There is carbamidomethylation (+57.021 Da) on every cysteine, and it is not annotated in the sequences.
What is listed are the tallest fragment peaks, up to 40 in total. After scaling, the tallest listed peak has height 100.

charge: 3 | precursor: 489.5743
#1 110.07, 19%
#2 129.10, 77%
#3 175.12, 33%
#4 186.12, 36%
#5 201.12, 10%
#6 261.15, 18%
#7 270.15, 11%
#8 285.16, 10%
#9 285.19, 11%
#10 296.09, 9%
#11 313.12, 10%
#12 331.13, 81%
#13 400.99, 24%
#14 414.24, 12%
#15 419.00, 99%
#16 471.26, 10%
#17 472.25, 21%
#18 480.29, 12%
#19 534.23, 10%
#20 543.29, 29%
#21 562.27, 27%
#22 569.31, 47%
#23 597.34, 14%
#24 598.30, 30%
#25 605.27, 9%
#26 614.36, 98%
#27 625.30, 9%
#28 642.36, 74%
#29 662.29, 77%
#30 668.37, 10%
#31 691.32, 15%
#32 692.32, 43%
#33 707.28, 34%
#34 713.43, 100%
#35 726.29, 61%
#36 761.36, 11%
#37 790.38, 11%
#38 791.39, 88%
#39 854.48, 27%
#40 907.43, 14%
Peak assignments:
175.12 → y(1)
726.29 → y(6)
414.24 → b(3)
543.29 → b(4)
642.36 → b(5)
534.23 → y(4)-CH4SO
605.27 → y(5)-CH4SO
662.29 → y(6)-CH4SO
761.36 → y(7)-CH4SO
614.36 → a(5)
Leading candidate: RKEEVVGAEM(+15.99)M(+15.99)R
Chance of being right: 0.90
Monoisotopic mass: 1465.7017 Da
Matched intensity: 31%
Bond coverage: 5 of 11
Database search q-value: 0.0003
Source protein: Protein translocase subunit SecA (secA, A0A6S5JML9)
Protein positions: 749-760
Species: Enterobacter cloacae
Neutral mass: 1465.701 Da
Stretches of unproven order: R1-E3, G7-M11

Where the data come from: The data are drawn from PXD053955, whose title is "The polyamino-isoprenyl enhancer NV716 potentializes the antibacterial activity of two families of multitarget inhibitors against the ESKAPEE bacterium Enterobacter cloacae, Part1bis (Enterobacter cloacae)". The analysed material came from Enterobacter cloacae. Experimental condition: strain: ATCC 23355; material: cell lysate; extract: streptavidin enrichment of click-labelled proteins. Cleavage enzyme: trypsin. Spectra from Q Exactive Plus. Fragment m/z values are singly charged equivalents where a charge could be assigned, and as recorded otherwise.